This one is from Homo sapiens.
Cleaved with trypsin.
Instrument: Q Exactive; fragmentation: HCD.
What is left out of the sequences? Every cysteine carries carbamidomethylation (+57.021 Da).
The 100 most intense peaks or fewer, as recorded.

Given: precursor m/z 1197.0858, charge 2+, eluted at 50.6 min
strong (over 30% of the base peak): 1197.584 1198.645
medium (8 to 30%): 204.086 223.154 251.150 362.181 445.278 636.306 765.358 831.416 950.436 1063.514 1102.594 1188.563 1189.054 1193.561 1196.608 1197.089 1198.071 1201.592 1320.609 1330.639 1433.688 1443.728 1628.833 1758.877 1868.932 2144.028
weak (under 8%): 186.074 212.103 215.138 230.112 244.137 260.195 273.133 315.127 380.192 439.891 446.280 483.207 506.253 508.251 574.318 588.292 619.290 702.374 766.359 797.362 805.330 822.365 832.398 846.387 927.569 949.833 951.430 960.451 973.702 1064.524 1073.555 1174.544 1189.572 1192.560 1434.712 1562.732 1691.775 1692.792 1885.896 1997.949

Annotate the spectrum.
260.195 -> y2+ +LK; 445.278 -> y4+ +GQ; 574.318 -> y5+ +E; 702.374 -> y6+ +Q; 831.416 -> y7+ +E; 960.451 -> y8+ +E; 1073.555 -> y9+ +L; 1201.592 -> y10+ +Q; 1330.639 -> y11+ +E; 1443.728 -> y12+ +L; 1628.833 -> y14+ +GQ; 1885.896 -> y16+ +QE; 251.150 -> b2+ +HL; 380.192 -> b3+ +E; 508.251 -> b4+ +Q; 636.306 -> b5+ +Q; 765.358 -> b6+ +E; 822.365 -> b7+ +G; 950.436 -> b8+ +Q; 1063.514 -> b9+ +L; 1192.560 -> b10+ +E; 1320.609 -> b11+ +Q; 1433.688 -> b12+ +L; 1562.732 -> b13+ +E; 1691.775 -> b14+ +E; 846.387 -> b14++; 362.181 -> b3-H2O+; 619.290 -> b5-NH3+; 805.330 -> b7-NH3+; 1174.544 -> b10-H2O+; 223.154 -> a2+; 1188.563 -> precursor-NH3++; 315.127 -> internal QEG; 446.280 -> y4+ isotope; 766.359 -> b6+ isotope; 1064.524 -> b9+ isotope; 1189.054 -> precursor-NH3++ isotope; 1193.561 -> b10+ isotope; 1692.792 -> b14+ isotope

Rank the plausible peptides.
HLEQQEGQLEQLEEQEGQLK - very strong, 99%

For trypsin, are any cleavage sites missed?
Zero missed sites.

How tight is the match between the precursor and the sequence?
theoretical_mz=1197.0826; error=+2.7 ppm.

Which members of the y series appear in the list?
y2, y4, y5, y6, y7, y8, y9, y10, y11, y12, y14 and y16.